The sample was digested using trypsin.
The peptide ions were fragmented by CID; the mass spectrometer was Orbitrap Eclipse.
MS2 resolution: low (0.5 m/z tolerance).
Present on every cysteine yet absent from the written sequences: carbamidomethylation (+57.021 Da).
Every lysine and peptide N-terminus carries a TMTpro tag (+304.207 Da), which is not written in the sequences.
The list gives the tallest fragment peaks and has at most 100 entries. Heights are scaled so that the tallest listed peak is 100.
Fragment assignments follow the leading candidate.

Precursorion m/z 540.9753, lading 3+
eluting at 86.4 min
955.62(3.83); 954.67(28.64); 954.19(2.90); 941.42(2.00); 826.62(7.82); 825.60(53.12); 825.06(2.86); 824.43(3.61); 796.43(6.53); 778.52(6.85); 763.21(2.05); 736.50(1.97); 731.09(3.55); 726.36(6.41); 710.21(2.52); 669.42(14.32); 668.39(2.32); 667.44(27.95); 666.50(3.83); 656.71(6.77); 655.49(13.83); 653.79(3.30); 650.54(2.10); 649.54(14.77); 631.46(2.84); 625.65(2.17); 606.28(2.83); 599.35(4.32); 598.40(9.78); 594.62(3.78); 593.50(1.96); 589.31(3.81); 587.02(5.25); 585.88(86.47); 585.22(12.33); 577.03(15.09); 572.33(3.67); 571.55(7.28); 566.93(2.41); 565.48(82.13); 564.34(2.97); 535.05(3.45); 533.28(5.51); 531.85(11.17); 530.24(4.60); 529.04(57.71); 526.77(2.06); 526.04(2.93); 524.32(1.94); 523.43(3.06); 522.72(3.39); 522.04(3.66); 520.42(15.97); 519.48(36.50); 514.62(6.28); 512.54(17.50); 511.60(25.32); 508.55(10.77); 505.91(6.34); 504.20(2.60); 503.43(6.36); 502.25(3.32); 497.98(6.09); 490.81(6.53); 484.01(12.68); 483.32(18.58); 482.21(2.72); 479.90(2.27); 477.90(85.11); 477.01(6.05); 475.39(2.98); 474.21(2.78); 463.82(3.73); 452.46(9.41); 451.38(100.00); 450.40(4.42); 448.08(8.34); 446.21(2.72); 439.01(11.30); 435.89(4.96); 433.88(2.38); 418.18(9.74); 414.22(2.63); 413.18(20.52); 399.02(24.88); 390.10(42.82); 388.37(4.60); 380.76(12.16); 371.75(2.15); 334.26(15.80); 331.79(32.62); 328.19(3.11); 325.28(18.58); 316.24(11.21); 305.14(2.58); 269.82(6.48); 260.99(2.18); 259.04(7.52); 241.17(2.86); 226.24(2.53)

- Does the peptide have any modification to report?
  No, nothing to report.

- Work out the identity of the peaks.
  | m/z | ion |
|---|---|
| 451.38 | y1 +K |
| 667.44 | y3 +ES |
| 334.26 | y3^2 |
| 796.43 | y4 +E |
| 399.02 | y4^2 |
| 529.04 | y6^2 +PY |
| 565.48 | b2 +LF |
| 331.79 | b3^2 +P |
| 825.60 | b4 +Y |
| 954.67 | b5 +E |
| 477.90 | b5^2 |
| 585.88 | b7^2 +ES |
| 649.54 | y3-18 |
| 577.03 | b7-18^2 |
| 452.46 | y1 iso1 |
| 668.39 | y3 iso1 |
| 826.62 | b4 iso1 |
| 955.62 | b5 iso1 |

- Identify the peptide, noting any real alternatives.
  LFPYEESK
Confidence in the match: confident, 99%

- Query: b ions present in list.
  b2, b3, b4, b5 and b7.